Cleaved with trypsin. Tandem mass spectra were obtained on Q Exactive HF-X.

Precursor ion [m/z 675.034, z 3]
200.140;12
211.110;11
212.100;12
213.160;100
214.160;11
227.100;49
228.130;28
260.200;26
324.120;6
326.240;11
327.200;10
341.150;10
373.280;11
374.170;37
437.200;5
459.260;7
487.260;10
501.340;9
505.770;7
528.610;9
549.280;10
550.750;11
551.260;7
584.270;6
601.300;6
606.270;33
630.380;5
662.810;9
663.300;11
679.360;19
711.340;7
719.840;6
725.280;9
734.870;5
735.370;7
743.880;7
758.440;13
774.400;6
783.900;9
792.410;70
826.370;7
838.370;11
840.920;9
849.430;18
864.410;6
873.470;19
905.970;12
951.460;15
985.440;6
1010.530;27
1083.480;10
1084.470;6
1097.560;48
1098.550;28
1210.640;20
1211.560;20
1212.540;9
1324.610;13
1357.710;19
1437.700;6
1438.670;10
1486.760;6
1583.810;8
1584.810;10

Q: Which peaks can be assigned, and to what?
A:
260.200	y2
373.280	y3
501.340	y4
630.380	y5
758.440	y6
873.470	y7
1010.530	y8
505.770	y8 2+
1097.560	y9
549.280	y9 2+
1210.640	y10
1357.710	y11
679.360	y11 2+
1486.760	y12
743.880	y12 2+
1583.810	y13
792.410	y13 2+
849.430	y14 2+
905.970	y15 2+
213.160	b2
326.240	b3
734.870	y12-H2O 2+
735.370	y12-NH3 2+
783.900	y13-NH3 2+
840.920	y14-NH3 2+
374.170	internal PEF
1584.810	y13 isotope

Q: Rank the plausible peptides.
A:
1. IVLNPEFLSHDQEQLIK, probability 99%

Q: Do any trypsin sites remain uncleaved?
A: There are none.